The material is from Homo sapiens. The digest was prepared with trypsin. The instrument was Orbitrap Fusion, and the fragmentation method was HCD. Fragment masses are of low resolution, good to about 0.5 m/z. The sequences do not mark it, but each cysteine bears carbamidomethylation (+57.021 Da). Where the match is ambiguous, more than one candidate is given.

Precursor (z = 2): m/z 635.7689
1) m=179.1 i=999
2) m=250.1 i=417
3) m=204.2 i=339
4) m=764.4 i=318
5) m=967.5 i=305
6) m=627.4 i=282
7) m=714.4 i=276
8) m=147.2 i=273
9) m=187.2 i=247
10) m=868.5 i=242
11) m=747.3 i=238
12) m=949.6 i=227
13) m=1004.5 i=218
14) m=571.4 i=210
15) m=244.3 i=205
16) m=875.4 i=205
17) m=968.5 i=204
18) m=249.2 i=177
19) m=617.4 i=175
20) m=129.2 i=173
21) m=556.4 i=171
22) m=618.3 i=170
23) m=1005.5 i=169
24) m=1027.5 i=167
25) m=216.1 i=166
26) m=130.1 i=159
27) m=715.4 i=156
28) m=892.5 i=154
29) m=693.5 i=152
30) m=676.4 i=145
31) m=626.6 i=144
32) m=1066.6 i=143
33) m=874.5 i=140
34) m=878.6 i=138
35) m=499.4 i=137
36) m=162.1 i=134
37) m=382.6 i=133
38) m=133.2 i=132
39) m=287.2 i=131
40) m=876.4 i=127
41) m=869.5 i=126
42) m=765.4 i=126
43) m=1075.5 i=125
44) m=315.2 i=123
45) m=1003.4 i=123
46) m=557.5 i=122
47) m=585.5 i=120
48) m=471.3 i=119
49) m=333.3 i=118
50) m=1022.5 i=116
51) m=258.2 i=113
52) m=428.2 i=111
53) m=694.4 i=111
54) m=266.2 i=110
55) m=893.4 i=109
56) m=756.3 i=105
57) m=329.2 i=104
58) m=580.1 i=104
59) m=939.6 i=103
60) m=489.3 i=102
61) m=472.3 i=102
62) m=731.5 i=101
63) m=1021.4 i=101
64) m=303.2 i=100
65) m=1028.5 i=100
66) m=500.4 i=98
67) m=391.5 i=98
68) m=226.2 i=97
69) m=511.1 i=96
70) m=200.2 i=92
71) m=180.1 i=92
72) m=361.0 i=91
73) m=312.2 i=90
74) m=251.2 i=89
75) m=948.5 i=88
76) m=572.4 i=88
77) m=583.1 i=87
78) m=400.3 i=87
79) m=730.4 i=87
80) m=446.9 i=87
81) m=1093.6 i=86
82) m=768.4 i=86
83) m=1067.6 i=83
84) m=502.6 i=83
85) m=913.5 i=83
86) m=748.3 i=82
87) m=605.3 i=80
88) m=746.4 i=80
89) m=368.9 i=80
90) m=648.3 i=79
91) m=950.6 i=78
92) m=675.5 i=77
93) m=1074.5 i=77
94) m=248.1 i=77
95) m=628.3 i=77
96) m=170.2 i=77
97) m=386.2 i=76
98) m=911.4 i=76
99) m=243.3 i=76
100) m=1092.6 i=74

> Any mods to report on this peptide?
Modifications to report: none.

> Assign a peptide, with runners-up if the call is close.
QHPGCLAQEAC
Chance of being right: 99%

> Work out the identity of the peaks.
179.1 -> y1, 250.1 -> y2, 764.4 -> b7, 747.3 -> b7-17, 1004.5 -> b9-17, 875.4 -> b8-17, 249.2 -> b2-17, 892.5 -> b8, 693.5 -> b6, 676.4 -> b6-17, 874.5 -> b8-18, 876.4 -> b8-17 isotope, 765.4 -> b7 isotope, 1075.5 -> b10-17, 1003.4 -> b9-18, 266.2 -> b2, 893.4 -> b8 isotope, 1021.4 -> b9, 748.3 -> b7-17 isotope, 746.4 -> b7-18, 675.5 -> b6-18, 1074.5 -> b10-18, 248.1 -> b2-18, 1092.6 -> b10

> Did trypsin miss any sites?
There are none.